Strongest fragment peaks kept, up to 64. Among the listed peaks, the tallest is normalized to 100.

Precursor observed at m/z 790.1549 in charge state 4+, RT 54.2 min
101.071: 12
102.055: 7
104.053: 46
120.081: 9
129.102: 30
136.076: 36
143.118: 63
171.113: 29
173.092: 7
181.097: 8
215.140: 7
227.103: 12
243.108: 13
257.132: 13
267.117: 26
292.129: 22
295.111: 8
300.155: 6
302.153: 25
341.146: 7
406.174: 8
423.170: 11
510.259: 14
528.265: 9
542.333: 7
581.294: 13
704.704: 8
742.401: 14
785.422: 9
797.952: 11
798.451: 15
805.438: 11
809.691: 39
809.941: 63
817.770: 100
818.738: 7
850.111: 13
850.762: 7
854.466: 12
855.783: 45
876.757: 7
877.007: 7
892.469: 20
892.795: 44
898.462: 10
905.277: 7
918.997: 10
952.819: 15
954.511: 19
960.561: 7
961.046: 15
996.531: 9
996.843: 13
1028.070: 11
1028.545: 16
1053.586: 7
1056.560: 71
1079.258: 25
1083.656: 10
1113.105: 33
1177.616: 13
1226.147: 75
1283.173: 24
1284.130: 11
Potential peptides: {"GIMYQNPELGFAEKAAGFAQRIREALNY": 0.90}
Elemental formula: C142H217N39O41S; Error: +2.8 ppm; Explained intensity: 62%; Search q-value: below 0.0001; Organism: Akkermansia muciniphila; Measured neutral mass: 3156.590 Da
Peak identities: y15++ 854.466 | y16++ 918.997 | y17++ 954.511 | y19++ 1056.560 | y19+++ 704.704 | y20++ 1113.105 | y20+++ 742.401 | y21++ 1177.616 | y21+++ 785.422 | y22++ 1226.147 | y22+++ 817.770 | y23++ 1283.173 | y23+++ 855.783 | y24+++ 898.462 | y25+++ 952.819 | b2 171.113 | b3 302.153 | a2 143.118 | PE internal 227.103 | QN internal 243.108 | MY-CO internal 267.117 | YQ internal 292.129 | MY internal 295.111 | ELG internal 300.155 | NPE internal 341.146 | YQN internal 406.174 | MYQ internal 423.170 | Imm-Q 101.071 | Imm-E 102.055 | Imm-M 104.053 | Imm-F 120.081 | Imm-Y 136.076

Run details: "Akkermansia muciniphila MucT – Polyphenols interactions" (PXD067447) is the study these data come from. Origin (species): Akkermansia muciniphila ATCC BAA-835. The sample: strain: MucT (ATCC BAA-835); material: cells; medium: basal medium; treatment: vehicle control; time: 21 h. The peptides come from proteins digested with trypsin. Spectra from Orbitrap Exploris 480, fragmentation method HCD.